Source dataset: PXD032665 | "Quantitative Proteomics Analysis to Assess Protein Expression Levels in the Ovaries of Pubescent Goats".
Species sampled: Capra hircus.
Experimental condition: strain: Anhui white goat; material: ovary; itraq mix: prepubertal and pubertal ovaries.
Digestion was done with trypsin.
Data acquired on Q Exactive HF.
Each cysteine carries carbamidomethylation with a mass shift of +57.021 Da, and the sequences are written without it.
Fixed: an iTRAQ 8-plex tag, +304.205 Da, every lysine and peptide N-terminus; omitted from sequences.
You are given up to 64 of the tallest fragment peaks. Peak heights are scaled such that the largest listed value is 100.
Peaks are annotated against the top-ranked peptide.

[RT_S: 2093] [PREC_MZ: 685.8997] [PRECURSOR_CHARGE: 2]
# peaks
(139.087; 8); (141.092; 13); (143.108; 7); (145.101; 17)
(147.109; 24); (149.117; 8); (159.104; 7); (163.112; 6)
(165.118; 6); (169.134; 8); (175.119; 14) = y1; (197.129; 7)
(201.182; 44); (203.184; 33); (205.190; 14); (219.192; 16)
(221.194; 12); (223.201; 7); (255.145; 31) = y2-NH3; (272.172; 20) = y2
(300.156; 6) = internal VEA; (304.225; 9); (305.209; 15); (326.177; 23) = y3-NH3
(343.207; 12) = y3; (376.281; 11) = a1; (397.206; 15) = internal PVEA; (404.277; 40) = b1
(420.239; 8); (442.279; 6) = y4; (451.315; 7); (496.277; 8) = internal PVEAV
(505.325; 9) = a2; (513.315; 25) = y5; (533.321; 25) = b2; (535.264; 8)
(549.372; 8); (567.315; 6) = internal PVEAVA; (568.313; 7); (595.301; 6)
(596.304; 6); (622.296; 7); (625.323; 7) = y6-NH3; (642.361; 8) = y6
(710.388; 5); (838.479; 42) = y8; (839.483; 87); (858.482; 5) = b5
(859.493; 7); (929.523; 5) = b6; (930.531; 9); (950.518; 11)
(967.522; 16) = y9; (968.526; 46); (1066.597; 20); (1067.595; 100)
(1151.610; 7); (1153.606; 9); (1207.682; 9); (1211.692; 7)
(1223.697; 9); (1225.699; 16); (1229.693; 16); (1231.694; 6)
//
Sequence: VEPVEAVAPR
How sure: confident, 99%
Modifications: only the fixed ones; Elemental formula: C54[13C]7H103N16[15N]O18; Precursor error: -1.7 ppm; Explained intensity: 33%; Bonds covered: 8 of 9; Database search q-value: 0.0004; Order not fixed by the main ion series: P3-V4